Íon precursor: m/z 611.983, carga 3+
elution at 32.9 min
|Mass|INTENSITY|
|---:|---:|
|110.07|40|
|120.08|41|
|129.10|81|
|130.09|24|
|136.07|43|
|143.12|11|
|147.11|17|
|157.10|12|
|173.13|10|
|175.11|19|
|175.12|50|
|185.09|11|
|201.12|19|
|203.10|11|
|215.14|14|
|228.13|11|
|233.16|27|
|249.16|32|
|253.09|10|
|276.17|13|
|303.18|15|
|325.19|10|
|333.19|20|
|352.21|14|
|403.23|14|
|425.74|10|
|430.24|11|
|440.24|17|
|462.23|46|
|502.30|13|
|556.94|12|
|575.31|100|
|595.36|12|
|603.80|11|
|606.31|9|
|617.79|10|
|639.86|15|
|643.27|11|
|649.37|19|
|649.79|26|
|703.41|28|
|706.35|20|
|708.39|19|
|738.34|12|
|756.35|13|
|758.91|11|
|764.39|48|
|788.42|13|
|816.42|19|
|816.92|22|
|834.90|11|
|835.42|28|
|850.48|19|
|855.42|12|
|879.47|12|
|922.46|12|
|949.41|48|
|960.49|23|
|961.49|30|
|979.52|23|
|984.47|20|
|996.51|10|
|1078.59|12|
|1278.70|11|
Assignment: TTDTHSLVEFKLETGR
Confidence in the match: secure, 99%
Other possibilities: none close
Molecular formula: C79H128N22O28 | Calculated mass: 1832.9268 Da | Explained intensity: 48% | Bond coverage: 13 of 15 | Observed mass: 1832.927 Da
Assigned peaks: 110.07 immonium H; 120.08 immonium F; 173.13 SL-CO internal; 175.11 a2; 175.12 y1; 185.09 b2-H2O; 201.12 SL internal; 203.10 b2; 276.17 FK internal; 333.19 y3; 352.21 y6++; 425.74 y7++; 462.23 y4; 575.31 y5; 639.86 y11++; 643.27 b6; 703.41 y6; 708.39 y12++; 738.34 b7-H2O; 756.35 b7; 758.91 y13++; 816.42 y14++; 816.92 y14++ iso1; 850.48 y7; 855.42 b8; 979.52 y8; 984.47 b9; 1078.59 y9; 1278.70 y11
Probably co-isolated: ADNSADFVIDR, 2+, precursor 611.79. Ions: 403.23 y3; 502.30 y4; 649.37 y5; 764.39 y6; 922.46 y8

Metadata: Sample organism: Prevotella intermedia ATCC 25611 = DSM 20706. Experimental condition: strain: ATCC 25611; medium: brain-heart infusion and tryptic soy broth with hemin, vitamin K and cysteine; time: 24 h growth. Proteolysis was carried out with trypsin. MS/MS acquired on Orbitrap Fusion Lumos.